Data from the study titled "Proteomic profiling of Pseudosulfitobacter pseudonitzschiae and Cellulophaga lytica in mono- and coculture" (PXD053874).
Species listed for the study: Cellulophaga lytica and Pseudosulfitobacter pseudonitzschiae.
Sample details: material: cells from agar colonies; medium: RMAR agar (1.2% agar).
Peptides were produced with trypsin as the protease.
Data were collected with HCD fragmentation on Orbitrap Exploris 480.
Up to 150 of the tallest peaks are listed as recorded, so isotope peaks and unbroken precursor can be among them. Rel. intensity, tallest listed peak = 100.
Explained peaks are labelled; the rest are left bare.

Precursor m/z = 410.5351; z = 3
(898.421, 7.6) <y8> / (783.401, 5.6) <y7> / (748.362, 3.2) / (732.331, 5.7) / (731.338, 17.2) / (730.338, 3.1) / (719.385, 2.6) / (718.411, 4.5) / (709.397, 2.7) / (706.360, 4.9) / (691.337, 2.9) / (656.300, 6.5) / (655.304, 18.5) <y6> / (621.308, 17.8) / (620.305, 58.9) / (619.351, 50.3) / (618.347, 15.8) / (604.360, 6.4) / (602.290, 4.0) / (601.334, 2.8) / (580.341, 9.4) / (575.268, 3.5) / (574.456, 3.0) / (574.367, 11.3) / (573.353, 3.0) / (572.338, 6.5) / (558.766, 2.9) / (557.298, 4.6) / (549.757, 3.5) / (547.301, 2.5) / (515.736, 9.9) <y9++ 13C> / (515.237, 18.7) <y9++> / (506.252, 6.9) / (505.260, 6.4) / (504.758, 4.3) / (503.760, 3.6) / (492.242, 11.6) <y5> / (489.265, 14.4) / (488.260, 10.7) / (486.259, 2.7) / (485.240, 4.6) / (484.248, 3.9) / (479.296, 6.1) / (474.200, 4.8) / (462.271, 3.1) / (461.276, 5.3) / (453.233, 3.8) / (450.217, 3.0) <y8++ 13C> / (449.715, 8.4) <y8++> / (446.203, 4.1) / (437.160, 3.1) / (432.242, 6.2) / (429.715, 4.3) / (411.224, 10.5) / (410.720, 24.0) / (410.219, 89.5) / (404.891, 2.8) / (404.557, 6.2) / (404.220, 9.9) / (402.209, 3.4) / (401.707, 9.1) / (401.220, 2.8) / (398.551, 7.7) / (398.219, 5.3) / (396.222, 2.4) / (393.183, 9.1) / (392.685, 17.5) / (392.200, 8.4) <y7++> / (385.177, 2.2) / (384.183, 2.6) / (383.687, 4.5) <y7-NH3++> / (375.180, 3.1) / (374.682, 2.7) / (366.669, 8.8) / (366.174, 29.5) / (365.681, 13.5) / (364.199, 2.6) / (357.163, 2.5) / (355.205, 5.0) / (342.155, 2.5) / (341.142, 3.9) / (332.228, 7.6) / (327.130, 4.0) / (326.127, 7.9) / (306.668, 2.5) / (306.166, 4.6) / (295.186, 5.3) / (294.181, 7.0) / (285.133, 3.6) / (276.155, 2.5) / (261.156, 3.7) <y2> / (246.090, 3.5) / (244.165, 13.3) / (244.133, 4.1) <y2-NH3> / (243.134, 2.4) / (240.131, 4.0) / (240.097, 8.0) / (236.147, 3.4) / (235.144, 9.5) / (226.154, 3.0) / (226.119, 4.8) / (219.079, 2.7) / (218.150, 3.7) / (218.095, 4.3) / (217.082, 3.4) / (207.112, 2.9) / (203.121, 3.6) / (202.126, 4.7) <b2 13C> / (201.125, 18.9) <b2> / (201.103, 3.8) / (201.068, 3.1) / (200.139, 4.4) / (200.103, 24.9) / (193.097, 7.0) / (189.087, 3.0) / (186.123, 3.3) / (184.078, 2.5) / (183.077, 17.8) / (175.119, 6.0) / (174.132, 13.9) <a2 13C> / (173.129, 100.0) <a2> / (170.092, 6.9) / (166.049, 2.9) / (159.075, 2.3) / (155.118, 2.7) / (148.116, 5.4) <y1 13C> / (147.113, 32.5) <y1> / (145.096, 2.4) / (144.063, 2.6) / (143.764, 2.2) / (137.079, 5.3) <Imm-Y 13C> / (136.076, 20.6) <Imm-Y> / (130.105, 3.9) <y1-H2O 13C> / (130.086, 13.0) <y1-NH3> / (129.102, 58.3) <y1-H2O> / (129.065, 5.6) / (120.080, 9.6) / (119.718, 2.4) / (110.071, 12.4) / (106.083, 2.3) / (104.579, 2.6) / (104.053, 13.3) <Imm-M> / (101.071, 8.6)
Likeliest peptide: TVMDKYGSSNK, probability 99%
PTMs: none; Theoretical neutral mass: 1228.5758 Da; Precursor error: +6.2 ppm; Protein match: DUF2853 domain-containing protein (Celly_2687, F0RAE1); Position in protein: 81-91; Neutral mass: 1228.583 Da